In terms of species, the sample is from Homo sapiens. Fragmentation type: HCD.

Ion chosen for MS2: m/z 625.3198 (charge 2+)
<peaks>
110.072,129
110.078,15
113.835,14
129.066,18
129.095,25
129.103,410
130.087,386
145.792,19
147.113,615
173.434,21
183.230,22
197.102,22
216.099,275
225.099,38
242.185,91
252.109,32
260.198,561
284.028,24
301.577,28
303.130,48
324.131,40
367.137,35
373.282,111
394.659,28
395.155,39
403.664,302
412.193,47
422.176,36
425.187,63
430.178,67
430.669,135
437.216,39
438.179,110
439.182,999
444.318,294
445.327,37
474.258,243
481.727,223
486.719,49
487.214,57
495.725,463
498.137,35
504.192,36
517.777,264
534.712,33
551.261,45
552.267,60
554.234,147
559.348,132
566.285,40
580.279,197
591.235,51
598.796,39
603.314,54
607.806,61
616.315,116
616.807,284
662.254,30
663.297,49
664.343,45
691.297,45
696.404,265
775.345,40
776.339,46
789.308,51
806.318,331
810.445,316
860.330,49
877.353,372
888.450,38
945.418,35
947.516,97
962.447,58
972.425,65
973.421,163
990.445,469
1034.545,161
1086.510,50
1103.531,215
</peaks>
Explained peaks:
147.11  y(1) +K
260.20  y(2) +L
373.28  y(3) +L
444.32  y(4) +A
559.35  y(5) +D
696.40  y(6) +H
810.45  y(7) +N
947.52  y(8) +H
474.26  y(8)++
1034.55  y(9) +S
517.78  y(9)++
216.10  b(2) +TN
303.13  b(3) +S
554.23  b(5) +HN
691.30  b(6) +H
806.32  b(7) +D
403.66  b(7)++
877.35  b(8) +A
439.18  b(8)++
990.45  b(9) +L
495.73  b(9)++
1103.53  b(10) +L
552.27  b(10)++
129.10  y(1)-H2O
130.09  y(1)-NH3
242.19  y(2)-H2O
566.29  y(10)-NH3++
422.18  b(4)-H2O
394.66  b(7)-H2O++
395.16  b(7)-NH3++
860.33  b(8)-NH3
430.18  b(8)-H2O++
430.67  b(8)-NH3++
972.43  b(9)-H2O
973.42  b(9)-NH3
486.72  b(9)-H2O++
487.21  b(9)-NH3++
1086.51  b(10)-NH3
663.30  a(6)
962.45  a(9)
616.32  parent-H2O++
616.81  parent-NH3++
197.10  internal-SH-CO
225.10  internal-SH
252.11  internal-HN
324.13  internal-HDA
367.14  internal-NHD
437.22  internal-HDAL
110.07  imm. H
Potential peptides:
#1 TNSHNHDALLK (99%)
Mods: none
Calculated mass: 1248.6211 Da
Precursor mass error: +3.2 ppm
Backbone bonds with an ion: 9 of 10
Observed mass: 1248.625 Da
Order not shown by the fragments: T1-N2